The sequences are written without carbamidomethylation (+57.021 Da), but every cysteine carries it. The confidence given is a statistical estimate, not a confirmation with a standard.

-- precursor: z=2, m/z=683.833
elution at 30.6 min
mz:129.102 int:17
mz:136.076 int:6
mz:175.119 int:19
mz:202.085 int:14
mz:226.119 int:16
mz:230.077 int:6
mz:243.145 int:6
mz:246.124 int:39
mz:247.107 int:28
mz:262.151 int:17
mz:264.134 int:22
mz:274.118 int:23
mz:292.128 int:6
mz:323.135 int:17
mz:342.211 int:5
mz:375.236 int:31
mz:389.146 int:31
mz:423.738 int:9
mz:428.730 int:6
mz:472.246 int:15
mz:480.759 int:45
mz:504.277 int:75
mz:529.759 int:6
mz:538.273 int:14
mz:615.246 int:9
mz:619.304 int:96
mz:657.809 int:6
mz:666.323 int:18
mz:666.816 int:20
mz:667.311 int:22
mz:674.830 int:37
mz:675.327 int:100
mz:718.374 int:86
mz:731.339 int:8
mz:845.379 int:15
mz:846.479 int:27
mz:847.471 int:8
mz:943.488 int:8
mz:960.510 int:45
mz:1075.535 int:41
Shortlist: {"QYN[Deamidated]NKVDEISR": "99%"}
Modified residues: deamidation on N3; Calculated mass: 1365.6525 Da; Bonds covered: 9 of 10; Protein: Cathepsin K (CTSK, P43235); Neutral mass: 1365.651 Da; Order not fixed by the main ion series: Q1-Y2
What each peak is:
mz:129.102 int:17 ?
mz:136.076 int:6 immonium Y
mz:175.119 int:19 y1
mz:202.085 int:14 ?
mz:226.119 int:16 ?
mz:230.077 int:6 internal N[Deamidated]N
mz:243.145 int:6 internal NK
mz:246.124 int:39 ?
mz:247.107 int:28 ?
mz:262.151 int:17 y2
mz:264.134 int:22 a2
mz:274.118 int:23 b2-H2O
mz:292.128 int:6 b2
mz:323.135 int:17 ?
mz:342.211 int:5 ?
mz:375.236 int:31 y3
mz:389.146 int:31 b3-H2O
mz:423.738 int:9 y7(2+)
mz:428.730 int:6 ?
mz:472.246 int:15 y8-NH3(2+)
mz:480.759 int:45 y8(2+)
mz:504.277 int:75 y4
mz:529.759 int:6 y9-NH3(2+)
mz:538.273 int:14 y9(2+)
mz:615.246 int:9 ?
mz:619.304 int:96 y5
mz:657.809 int:6 ?
mz:666.323 int:18 ?
mz:666.816 int:20 ?
mz:667.311 int:22 ?
mz:674.830 int:37 prec-H2O(2+)
mz:675.327 int:100 prec-NH3(2+)
mz:718.374 int:86 y6
mz:731.339 int:8 b6-NH3
mz:845.379 int:15 b7-H2O
mz:846.479 int:27 ?
mz:847.471 int:8 ?
mz:943.488 int:8 y8-NH3
mz:960.510 int:45 y8
mz:1075.535 int:41 y9

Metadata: Organism(s): Homo sapiens. The proteins had been digested by trypsin. Acquired with HCD fragmentation.